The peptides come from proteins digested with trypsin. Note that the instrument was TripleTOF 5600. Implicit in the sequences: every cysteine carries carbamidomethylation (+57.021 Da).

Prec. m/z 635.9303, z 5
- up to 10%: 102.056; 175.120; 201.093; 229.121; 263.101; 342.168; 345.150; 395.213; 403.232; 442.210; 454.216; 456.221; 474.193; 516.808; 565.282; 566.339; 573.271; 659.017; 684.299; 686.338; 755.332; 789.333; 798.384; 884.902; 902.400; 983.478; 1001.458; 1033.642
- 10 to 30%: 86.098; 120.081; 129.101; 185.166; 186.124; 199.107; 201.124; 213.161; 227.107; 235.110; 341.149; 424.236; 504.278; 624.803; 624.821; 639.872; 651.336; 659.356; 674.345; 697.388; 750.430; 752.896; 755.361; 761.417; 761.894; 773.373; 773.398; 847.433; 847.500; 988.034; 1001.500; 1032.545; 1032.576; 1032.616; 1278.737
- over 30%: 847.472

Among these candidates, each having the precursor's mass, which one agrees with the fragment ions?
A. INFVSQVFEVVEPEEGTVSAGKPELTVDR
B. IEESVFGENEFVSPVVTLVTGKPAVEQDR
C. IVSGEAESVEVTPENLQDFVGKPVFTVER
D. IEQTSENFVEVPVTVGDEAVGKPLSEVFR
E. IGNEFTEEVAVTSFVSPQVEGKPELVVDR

C, which is IVSGEAESVEVTPENLQDFVGKPVFTVER.

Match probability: 99%
Assignments:
- y1 +R, 175.120
- y3 +VE, 403.232
- y4 +T, 504.278
- y5 +F, 651.336
- y7 +PV, 847.472
- y7(2+), 424.236
- y9 +GK, 1032.576
- y10(2+) +V, 566.339
- y11 +F, 1278.737
- y11(2+), 639.872
- y12(2+) +D, 697.388
- y13(2+) +Q, 761.417
- y17(2+), 988.034
- y17(3+), 659.017
- b2 +IV, 213.161
- b7, 686.338
- b8 +S, 773.373
- y13-NH3(2+), 752.896
- b8-H2O, 755.361
- b10-H2O, 983.478
- a2, 185.166
- internal GK, 186.124
- internal TP, 199.107
- internal VT, 201.124
- internal VE, 229.121
- internal PEN, 341.149
- Imm-L/I, 86.098
- Imm-E, 102.056
- Imm-F, 120.081
- y17(3+)+i, 659.356